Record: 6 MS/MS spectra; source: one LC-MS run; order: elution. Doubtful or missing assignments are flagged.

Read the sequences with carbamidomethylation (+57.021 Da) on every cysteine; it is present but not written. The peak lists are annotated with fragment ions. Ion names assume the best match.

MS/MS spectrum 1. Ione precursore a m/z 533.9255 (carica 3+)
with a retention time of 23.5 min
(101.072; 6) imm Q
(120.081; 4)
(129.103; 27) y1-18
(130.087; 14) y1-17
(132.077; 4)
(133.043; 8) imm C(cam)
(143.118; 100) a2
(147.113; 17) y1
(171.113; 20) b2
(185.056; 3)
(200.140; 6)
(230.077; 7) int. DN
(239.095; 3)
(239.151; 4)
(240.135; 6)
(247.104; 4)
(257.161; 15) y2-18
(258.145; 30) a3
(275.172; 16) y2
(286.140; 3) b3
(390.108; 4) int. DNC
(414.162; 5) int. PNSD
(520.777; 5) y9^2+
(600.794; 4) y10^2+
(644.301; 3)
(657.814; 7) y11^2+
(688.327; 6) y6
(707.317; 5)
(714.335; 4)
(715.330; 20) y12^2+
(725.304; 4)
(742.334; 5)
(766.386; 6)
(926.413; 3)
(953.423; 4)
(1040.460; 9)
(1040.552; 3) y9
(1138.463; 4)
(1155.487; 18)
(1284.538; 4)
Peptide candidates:
  AVDNCPRVPNSDQK (confidence 0.99)
Chemical formula: C64H106N22O24S
Bonds covered: 7 of 13
Species: Equus caballus
Measured neutral mass: 1598.755 Da
Cleavage: one end was not made by the enzyme

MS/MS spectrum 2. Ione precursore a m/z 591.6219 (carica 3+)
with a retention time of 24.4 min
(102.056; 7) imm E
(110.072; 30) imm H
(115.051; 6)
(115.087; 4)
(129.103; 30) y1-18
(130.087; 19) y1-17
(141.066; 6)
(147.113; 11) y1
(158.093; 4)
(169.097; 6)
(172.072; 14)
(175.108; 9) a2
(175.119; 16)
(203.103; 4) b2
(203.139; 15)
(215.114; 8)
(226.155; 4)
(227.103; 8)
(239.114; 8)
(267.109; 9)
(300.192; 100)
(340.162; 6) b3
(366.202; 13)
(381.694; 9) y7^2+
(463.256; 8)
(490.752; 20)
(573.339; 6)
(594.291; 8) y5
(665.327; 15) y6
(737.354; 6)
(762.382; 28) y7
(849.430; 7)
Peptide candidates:
  TTHEKPESTPASCSLK (confidence 0.90)
Chemical formula: C73H121N21O28S
Bonds covered: 6 of 15
Species: Equus caballus
Measured neutral mass: 1771.844 Da
Cleavage: one end was not made by the enzyme

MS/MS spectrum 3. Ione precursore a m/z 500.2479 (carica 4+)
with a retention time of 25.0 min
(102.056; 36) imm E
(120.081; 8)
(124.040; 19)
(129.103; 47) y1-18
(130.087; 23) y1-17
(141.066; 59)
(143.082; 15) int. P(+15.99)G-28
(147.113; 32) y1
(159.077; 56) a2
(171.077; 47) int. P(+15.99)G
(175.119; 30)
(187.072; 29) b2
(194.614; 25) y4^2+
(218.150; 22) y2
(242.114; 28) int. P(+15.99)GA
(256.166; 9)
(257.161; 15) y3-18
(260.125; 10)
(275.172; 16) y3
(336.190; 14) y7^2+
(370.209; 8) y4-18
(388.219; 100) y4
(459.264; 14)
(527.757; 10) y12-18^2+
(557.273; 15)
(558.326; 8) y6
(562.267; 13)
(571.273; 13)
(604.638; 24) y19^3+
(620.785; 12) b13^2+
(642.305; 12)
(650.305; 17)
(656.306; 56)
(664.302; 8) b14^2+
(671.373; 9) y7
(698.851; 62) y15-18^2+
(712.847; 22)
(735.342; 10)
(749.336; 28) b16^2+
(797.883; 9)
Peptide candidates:
  GEP(+15.99)GARGERGEAGSP(+15.99)GIP(+15.99)GAK (confidence 0.30)
Measured neutral mass: 1996.962 Da

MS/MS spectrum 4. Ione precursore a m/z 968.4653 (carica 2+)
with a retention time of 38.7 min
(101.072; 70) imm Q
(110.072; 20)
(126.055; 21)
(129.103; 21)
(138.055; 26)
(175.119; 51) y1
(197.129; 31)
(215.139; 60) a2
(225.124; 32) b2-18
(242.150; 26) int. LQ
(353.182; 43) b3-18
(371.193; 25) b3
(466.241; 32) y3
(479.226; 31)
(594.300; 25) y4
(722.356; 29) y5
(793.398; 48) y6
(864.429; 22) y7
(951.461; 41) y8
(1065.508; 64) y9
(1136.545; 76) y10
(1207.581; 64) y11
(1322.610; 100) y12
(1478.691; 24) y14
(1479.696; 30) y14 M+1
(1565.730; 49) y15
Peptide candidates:
  ELQSGVDAANSAAQQYQR (confidence 0.99)
Chemical formula: C79H126N26O31
Bonds covered: 13 of 17
Species: Equus caballus
Measured neutral mass: 1934.916 Da
Cleavage: one end was not made by the enzyme

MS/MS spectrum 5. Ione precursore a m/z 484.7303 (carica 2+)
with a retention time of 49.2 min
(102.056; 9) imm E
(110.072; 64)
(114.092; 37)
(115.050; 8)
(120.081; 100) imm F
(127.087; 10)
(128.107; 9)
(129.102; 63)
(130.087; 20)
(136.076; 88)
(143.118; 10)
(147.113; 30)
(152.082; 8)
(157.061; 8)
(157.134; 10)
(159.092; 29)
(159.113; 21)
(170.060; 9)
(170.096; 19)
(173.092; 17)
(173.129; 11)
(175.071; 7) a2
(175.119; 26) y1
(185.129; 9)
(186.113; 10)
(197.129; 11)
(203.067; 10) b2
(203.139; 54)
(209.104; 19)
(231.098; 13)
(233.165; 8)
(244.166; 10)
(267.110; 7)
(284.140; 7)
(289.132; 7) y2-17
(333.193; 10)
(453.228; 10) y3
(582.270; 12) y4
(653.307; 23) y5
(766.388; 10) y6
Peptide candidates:
  SDLAEFMR (confidence 0.85)
Chemical formula: C41H65N11O14S
Bonds covered: 5 of 7
Species: Equus caballus
Measured neutral mass: 967.446 Da
Cleavage: one end was not made by the enzyme

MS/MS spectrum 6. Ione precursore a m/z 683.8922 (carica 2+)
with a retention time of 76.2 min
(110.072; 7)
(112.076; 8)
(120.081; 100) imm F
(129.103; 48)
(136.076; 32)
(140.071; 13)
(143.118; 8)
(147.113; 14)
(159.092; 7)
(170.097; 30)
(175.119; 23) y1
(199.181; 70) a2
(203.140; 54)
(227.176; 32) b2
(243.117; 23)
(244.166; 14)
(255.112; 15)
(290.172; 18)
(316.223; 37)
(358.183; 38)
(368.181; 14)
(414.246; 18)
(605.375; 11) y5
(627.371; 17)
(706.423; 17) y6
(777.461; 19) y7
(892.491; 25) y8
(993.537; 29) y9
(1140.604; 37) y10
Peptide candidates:
  LLFTDATLGFLR (confidence 0.99)
Chemical formula: C65H103N15O17
Bonds covered: 7 of 11
Species: Equus caballus
Measured neutral mass: 1365.770 Da
Cleavage: one end was not made by the enzyme

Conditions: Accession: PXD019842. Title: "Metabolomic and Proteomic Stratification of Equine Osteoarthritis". Species sampled: Equus caballus. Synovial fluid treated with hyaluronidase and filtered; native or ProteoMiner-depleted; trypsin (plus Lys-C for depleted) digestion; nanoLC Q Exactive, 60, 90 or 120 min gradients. The sample: material: synovial fluid; extract: ProteoMiner depleted. Proteins were cut into peptides with trypsin. The mass spectrometer was Q Exactive.